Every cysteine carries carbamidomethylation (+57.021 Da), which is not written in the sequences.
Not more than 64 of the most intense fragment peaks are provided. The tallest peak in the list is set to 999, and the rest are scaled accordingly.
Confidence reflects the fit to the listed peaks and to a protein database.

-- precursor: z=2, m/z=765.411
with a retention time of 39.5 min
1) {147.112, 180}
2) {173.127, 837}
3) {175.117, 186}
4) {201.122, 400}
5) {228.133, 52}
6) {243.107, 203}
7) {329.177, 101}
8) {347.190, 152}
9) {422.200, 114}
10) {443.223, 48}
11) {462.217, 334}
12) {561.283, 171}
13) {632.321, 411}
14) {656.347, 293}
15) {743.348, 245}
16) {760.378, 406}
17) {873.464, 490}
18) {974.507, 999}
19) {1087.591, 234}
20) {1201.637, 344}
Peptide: TVQNLTIQAVDAEK (0.99)
Formula: C65H112N18O24; Theoretical neutral mass: 1528.8097 Da; Explained intensity: 95%; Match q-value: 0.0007; Stretches of unproven order: T1-V2, A12-E13
Ions assigned:
974.507 → y9
173.127 → a2
873.464 → y8
632.321 → y6
760.378 → y7
201.122 → b2
1201.637 → y11
462.217 → y4
656.347 → y12-18^2
743.348 → y7-17
1087.591 → y10
243.107 → int(QN)
147.112 → y1
561.283 → y5
347.190 → y3
329.177 → b3
228.133 → int(VQ)
443.223 → b4

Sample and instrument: Proteins were proteolysed with trypsin. The peptides were measured on Q Exactive.